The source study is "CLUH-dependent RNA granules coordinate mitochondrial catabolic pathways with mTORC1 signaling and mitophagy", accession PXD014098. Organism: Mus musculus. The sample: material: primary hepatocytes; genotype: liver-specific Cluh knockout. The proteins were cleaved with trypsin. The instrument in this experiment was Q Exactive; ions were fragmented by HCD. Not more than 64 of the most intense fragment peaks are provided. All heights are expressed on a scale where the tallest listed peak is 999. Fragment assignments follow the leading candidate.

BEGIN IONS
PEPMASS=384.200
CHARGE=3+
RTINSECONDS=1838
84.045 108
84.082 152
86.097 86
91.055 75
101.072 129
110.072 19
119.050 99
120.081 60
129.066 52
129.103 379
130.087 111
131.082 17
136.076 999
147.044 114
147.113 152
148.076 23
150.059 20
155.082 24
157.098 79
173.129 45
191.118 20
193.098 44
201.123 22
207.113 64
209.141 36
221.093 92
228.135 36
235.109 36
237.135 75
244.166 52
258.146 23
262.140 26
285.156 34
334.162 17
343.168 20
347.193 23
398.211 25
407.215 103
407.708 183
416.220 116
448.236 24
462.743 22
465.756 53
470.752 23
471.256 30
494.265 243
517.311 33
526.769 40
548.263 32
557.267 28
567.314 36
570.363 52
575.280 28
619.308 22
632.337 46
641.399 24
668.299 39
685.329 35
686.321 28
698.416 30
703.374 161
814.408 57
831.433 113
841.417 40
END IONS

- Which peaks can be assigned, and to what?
  84.045 = imm(Q-NH3); 84.082 = imm(K-NH3); 101.072 = imm(Q); 129.103 = y1-H2O; 130.087 = y1-NH3; 136.076 = imm(Y); 147.113 = y1; 157.098 = int GV; 193.098 = a2; 221.093 = b2; 228.135 = int VQ; 262.140 = y2; 285.156 = int GVQ; 407.215 = y7-H2O²⁺; 407.708 = y7-NH3²⁺; 416.220 = y7²⁺; 465.756 = y8²⁺; 494.265 = y9²⁺; 517.311 = y4; 632.337 = y5; 703.374 = y6; 814.408 = y7-NH3; 831.433 = y7

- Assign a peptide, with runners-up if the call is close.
  YGVQADRVDK (99%)

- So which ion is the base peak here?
  At m/z 136.076: imm(Y), corresponding to the immonium ion of tyrosine.

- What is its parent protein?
  Src substrate cortactin (Cttn, Q60598), residues 162 to 171.

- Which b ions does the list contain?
  b2.